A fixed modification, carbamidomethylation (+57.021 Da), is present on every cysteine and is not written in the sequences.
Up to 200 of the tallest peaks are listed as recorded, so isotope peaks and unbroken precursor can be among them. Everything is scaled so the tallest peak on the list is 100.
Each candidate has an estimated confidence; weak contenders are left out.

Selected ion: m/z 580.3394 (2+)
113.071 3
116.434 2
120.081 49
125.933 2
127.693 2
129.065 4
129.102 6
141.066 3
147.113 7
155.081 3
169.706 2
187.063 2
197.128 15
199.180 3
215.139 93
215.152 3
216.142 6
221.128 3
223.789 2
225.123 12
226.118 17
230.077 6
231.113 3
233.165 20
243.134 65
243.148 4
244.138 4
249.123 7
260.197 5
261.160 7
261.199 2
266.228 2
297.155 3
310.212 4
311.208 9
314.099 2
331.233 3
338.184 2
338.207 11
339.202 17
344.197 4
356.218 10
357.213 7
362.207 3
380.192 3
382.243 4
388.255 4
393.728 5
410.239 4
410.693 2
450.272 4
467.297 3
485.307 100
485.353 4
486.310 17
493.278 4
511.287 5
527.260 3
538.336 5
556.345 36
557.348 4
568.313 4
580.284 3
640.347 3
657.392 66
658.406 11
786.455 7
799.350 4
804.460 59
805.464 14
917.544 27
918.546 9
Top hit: ELLFTAPGALK
Conf.: 0.99
Modified residues: none
Molecular formula: C55H90N12O15
Matched intensity: 84%
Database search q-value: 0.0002
Neutral mass: 1158.664 Da
Marked peaks:
Imm-F 120.081
internal-GA 129.065
y1-H2O 129.102
y1 147.113
internal-PG 155.081
a2 215.139
a2 isotope 216.142
internal-FT-CO 221.128
b2-H2O 225.123
internal-APG 226.118
internal-FT-H2O 231.113
internal-LF-CO 233.165
b2 243.134
b2 isotope 244.138
internal-FT 249.123
y2 260.197
internal-LF 261.160
y2 isotope 261.199
internal-APGA 297.155
y3 331.233
b3-H2O 338.207
internal-PGAL 339.202
internal-LFT-H2O 344.197
b3 356.218
internal-LFT 362.207
y4 388.255
y8-H2O++ 393.728
y9-H2O++ 450.272
y5 485.307
y5 isotope 486.310
y6 556.345
y6 isotope 557.348
y7 657.392
y8-H2O 786.455
y8 804.460
y8 isotope 805.464
y9 917.544
y9 isotope 918.546

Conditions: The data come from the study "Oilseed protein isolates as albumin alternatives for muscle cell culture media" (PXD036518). The enzyme used for digestion was trypsin. These are HCD spectra acquired on Orbitrap Exploris 480.